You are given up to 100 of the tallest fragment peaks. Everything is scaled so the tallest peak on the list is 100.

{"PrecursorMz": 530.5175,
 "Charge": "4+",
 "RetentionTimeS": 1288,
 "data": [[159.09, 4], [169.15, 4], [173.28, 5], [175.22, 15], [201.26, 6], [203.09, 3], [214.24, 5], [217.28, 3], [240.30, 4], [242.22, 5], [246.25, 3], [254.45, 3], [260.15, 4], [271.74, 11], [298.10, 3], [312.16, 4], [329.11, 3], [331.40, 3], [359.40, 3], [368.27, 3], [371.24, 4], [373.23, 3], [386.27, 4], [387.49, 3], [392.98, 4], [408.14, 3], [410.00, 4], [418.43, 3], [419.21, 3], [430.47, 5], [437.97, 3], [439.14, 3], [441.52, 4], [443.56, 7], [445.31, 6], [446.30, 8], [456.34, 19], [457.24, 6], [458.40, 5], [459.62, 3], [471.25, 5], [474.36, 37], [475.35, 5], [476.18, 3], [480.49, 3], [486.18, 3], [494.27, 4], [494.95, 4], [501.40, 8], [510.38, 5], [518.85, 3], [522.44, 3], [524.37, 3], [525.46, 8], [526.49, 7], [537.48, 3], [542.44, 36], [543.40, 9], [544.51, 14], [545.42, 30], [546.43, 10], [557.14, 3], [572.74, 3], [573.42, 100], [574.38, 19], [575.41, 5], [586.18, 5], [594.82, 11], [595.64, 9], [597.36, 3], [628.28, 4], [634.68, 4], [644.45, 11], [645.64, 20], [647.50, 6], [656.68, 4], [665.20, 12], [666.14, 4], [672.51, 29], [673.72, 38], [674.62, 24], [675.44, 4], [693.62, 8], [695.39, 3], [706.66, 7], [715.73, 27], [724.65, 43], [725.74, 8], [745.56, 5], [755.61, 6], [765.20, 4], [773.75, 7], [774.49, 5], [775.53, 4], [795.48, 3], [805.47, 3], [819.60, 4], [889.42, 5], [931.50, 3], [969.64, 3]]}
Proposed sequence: RDTTVVTGTTTTNNDPNRR - 99%
Mods: none | Calculated mass: 2118.0414 Da | Precursor error: -0.2 ppm | Share of listed intensity explained: 56% | Bond coverage: 12 of 18 | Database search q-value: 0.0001 | Protein's organism: Deinococcus radiodurans | Observed mass: 2118.041 Da | Order not fixed by the main ion series: R1-T3, T11-D15
Peak annotations:
175.22  y1
331.40  y2
445.31  y3
542.44  y4
271.74  y4^2+
544.51  y9^2+
594.82  y10^2+
645.64  y11^2+
673.72  y12^2+
724.65  y13^2+
373.23  b3
474.36  b4
573.42  b5
672.51  b6
931.50  b9
456.34  b4-H2O
446.30  a4
545.42  a5
644.45  a6
457.24  b4-H2O 13C
475.35  b4 13C
543.40  y4 13C
574.38  b5 13C

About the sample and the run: Proteolytic enzyme: trypsin. Fragmentation = HCD. Low-resolution MS/MS; allow 0.5 m/z on fragment masses.